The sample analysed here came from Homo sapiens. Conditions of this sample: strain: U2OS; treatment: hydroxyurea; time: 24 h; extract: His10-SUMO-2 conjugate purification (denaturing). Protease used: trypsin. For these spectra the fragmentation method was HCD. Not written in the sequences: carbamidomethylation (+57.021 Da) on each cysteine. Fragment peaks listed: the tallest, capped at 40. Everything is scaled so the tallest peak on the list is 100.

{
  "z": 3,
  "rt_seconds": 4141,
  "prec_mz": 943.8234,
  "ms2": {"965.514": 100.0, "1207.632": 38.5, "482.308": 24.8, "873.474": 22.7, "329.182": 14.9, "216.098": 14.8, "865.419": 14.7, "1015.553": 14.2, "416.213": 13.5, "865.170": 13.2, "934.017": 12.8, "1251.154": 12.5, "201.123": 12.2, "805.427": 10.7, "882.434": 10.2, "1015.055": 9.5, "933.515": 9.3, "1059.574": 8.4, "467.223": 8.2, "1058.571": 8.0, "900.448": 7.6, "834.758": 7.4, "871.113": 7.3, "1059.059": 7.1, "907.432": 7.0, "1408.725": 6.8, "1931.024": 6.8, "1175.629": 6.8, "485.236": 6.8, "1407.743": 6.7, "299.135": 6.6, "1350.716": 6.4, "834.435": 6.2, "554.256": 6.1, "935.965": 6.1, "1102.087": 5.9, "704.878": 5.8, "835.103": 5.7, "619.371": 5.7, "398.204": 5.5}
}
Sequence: TVQSPNSSVPSPGLAGPVTM(ox)TSVHPPIR 90%
Mods: oxidation on M20 | Mass error: -0.2 ppm | Matched intensity: 76% | Bonds covered: 12 of 27 | Protein: Transcription intermediary factor 1-alpha (TRIM24, O15164) | Measured neutral mass: 2828.448 Da | Order taken from the database: T1-V2, P5-N6, P10-S11, P12-A15, P17-V23, P25-R28
Matched peaks:
ion	m/z
b(2)	201.123
QS internal	216.098
SPN internal	299.135
b(3)	329.182
b(4)-H2O	398.204
b(4)	416.213
y(4)	482.308
PNSSV internal	485.236
y(5)	619.371
y(25)^3+	834.435
y(17)^2+	873.474
b(9)-H2O	882.434
b(9)	900.448
y(19)-CH4SO^2+	933.515
y(19)-CH4SO^2+ iso1	934.017
y(19)^2+	965.514
y(20)^2+	1015.055
y(20)^2+ iso1	1015.553
y(21)^2+	1058.571
y(22)^2+	1102.087
y(24)-CH4SO^2+	1175.629
y(24)^2+	1207.632
y(25)^2+	1251.154
y(12)	1350.716
y(13)	1407.743